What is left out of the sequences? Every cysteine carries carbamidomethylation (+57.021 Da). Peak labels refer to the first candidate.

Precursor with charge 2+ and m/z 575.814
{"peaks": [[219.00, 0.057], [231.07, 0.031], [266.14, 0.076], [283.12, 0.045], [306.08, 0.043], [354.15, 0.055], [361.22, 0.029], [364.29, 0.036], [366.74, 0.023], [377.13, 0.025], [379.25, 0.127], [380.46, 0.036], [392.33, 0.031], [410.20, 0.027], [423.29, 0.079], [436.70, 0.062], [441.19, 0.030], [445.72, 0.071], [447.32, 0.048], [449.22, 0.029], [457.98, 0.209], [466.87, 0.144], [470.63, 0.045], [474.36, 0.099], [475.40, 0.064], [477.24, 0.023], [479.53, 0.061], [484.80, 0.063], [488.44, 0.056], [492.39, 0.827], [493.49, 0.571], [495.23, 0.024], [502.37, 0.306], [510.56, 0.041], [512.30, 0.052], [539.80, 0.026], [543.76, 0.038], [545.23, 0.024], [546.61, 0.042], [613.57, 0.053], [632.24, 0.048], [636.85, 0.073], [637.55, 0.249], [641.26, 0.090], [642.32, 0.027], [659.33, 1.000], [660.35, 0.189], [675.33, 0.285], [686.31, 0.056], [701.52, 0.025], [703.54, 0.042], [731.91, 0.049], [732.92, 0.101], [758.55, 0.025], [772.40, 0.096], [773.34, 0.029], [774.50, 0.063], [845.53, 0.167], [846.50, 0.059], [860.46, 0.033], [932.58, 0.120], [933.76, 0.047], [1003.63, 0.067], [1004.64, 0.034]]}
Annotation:
b2: 266.14
y3: 306.08
b3-H2O: 361.22
y4: 377.13
b3: 379.25
b9-H2O^2: 457.98
b9^2: 466.87
b4-H2O: 474.36
b4: 492.39
b10^2: 502.37
y6-NH3: 545.23
y7-H2O: 641.26
y7: 659.33
y7 M+1: 660.35
b6: 703.54
y8: 772.40
y8 M+1: 773.34
b7: 774.50
b8: 845.53
b8 M+1: 846.50
b9: 932.58
b9 M+1: 933.76
b10: 1003.63
Interpretation: KHLIPNAASAE, near certain, 99%
Mods: none | Intensity explained: 58% | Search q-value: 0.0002 | Protein match: Checkpoint signal transducer rad24 (rad24, P42656) | Position in protein: 108-118 | Residues whose order the peaks leave open: K1-H2, P5-N6

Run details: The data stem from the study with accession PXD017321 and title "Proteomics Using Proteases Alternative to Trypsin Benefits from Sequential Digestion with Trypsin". Sample origin: Schizosaccharomyces pombe OY26. Recorded for this sample: strain: oy26; material: whole cell lysate; extract: in-gel digest with GluC. Proteolytic enzyme: Glu-C. The instrument in this experiment was LTQ Orbitrap Elite; ions were fragmented by CID. Fragments were measured at unit resolution, so match them within 0.5 m/z.